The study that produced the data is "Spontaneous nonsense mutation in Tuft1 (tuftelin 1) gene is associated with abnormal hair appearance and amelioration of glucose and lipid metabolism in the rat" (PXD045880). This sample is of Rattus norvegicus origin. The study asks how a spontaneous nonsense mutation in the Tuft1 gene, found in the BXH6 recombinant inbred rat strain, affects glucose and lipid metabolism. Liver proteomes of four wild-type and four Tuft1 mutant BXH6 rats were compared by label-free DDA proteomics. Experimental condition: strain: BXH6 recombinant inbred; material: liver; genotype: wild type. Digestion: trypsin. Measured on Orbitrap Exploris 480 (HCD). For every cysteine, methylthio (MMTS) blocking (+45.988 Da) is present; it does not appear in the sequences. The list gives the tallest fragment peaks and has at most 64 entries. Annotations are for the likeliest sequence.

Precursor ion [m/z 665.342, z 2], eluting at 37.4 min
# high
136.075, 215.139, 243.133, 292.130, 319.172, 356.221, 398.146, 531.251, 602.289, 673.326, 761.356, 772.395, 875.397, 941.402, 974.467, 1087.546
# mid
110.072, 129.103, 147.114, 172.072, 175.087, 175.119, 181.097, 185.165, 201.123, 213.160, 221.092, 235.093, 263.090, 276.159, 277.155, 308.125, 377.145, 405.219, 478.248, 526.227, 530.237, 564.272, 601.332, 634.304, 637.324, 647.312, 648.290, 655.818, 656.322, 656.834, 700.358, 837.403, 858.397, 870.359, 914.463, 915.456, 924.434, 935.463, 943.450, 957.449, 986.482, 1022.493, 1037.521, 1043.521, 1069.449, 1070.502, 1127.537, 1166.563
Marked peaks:
175.12  y1+
215.14  a2+
243.13  b2+
356.22  b3+
656.83  precursor-NH3++
761.36  y6+
875.40  y7+
957.45  y8-NH3+
974.47  y8+
1087.55  y9+
Best candidate: LELVNSQQNER (confidence 0.99)
PTMs: none; Molecular formula: C54H92N18O21; Intensity explained: 28%; Cleavages seen: 5 of 10